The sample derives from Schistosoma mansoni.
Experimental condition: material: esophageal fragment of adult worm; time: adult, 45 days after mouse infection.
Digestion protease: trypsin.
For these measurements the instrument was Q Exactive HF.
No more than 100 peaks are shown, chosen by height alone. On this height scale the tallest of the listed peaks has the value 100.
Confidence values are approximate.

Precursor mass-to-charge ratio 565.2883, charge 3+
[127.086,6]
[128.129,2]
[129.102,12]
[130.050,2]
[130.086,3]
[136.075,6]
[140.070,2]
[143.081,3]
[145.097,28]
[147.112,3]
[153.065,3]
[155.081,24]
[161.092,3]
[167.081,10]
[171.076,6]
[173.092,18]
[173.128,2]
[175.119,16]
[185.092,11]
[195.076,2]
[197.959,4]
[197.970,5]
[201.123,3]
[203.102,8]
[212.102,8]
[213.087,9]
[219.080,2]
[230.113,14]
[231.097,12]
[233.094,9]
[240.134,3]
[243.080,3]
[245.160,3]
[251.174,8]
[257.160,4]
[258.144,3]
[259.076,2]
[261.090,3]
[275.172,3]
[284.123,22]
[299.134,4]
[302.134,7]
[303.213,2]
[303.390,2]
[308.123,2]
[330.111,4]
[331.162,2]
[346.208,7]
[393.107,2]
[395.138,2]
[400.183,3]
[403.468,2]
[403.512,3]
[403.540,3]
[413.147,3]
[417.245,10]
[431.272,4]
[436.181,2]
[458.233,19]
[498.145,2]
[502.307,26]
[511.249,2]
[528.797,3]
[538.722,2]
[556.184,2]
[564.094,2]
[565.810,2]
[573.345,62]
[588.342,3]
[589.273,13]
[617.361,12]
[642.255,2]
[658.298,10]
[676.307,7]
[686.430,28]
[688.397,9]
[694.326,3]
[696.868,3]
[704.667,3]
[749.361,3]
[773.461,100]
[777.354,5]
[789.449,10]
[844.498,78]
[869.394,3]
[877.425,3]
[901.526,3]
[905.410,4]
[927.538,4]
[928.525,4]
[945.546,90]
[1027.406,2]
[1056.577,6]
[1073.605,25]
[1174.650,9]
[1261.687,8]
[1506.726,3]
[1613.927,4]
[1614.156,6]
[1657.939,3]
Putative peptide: ATEMSTQTASLAAQKR
Confidence in the match: high
Other candidates: none found
Molecular formula: C68H120N22O26S
Theoretical neutral mass: 1692.8465 Da
Matched intensity: 69%
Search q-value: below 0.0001
Measured neutral mass: 1692.843 Da
Residues whose order the peaks leave open: A1-T2
Ion assignments: y1 at 175.119, y2 at 303.213, y3 at 431.272, y4 at 502.307, y5 at 573.345, y6 at 686.430, y7 at 773.461, y8 at 844.498, y9 at 945.546, y10 at 1073.605, y11 at 1174.650, y12 at 1261.687, y13²⁺ at 696.868, b2 at 173.092, b3 at 302.134, y9-H2O at 927.538, y9-NH3 at 928.525, y10-NH3 at 1056.577, y10-NH3²⁺ at 528.797, b2-H2O at 155.081, b3-H2O at 284.123, a2 at 145.097, int. AA at 143.081, int. SL-CO at 173.128, int. SL at 201.123, int. TE-CO at 203.102, int. TQ-H2O at 212.102, int. TE-H2O at 213.087, int. MS at 219.080, int. TQ at 230.113, int. TE at 231.097, int. EM-CO at 233.094, int. EM-H2O at 243.080, int. QK at 257.160, int. EM at 261.090, int. TQT at 331.162